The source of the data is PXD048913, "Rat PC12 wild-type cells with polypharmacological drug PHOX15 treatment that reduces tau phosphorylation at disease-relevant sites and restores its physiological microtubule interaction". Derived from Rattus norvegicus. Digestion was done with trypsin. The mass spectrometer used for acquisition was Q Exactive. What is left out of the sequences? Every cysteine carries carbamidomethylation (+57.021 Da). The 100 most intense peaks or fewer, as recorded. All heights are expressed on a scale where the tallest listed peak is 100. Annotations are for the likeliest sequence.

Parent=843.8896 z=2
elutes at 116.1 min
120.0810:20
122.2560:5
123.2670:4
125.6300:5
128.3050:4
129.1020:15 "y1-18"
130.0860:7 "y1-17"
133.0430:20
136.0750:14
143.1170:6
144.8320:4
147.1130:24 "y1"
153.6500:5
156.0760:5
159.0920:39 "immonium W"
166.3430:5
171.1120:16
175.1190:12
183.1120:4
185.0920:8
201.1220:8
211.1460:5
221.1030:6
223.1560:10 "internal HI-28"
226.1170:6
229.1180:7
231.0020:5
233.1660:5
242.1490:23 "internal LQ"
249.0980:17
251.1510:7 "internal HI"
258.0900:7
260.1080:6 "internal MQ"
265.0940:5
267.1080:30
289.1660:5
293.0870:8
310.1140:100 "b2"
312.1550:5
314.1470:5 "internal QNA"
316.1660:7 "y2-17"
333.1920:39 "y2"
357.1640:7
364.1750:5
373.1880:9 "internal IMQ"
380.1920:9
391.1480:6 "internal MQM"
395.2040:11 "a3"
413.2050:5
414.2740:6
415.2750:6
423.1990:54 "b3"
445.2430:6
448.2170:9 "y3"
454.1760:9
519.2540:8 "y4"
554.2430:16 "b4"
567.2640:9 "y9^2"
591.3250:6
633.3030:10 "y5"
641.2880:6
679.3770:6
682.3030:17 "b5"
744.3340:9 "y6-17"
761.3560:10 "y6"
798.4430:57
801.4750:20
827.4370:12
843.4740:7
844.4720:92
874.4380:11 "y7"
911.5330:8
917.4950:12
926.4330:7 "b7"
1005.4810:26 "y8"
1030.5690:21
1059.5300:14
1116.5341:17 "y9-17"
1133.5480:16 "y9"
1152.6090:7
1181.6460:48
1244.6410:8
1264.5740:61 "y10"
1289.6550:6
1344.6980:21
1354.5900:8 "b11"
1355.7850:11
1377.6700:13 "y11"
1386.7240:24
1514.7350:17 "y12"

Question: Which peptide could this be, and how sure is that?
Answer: (+43.01)-EHIMQMLQNADWK (0.90)

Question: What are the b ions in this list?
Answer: b2, b3, b4, b5, b7 and b11.

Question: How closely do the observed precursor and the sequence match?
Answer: Using the theoretical m/z of 843.8900, one obtains an error of -0.4 ppm.

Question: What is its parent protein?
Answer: Importin 5 (Ipo5, A0ABK0LAL4), residues 506 to 518 (shared; other genes: 1).

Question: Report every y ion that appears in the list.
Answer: y1, y2, y3, y4, y5, y6, y7, y8, y9, y10, y11 and y12.